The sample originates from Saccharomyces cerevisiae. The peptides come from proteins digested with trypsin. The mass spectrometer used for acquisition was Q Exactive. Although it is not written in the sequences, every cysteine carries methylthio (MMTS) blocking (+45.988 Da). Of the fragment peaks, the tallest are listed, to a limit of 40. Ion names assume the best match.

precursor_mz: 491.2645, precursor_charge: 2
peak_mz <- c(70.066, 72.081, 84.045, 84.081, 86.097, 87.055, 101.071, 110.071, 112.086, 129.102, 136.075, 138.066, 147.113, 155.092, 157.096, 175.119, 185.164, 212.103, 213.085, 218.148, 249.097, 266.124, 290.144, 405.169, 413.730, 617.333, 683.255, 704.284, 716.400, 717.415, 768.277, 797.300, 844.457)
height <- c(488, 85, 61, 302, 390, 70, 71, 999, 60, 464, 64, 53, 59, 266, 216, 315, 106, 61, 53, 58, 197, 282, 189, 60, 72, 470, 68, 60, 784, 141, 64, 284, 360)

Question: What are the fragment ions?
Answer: 175.12 [y1], 617.33 [y6], 716.40 [y7], 844.46 [y8], 266.12 [b2], 413.73 [y8-H2O++], 249.10 [b2-NH3], 129.10 [int(VG-CO)], 157.10 [int(VG)], 72.08 [immonium V], 84.05 [immonium Q-NH3], 86.10 [immonium L/I], 87.06 [immonium N], 101.07 [immonium Q], 110.07 [immonium H], 112.09 [immonium R-NH3]

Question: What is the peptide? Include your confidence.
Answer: HQVGAINSR, 99%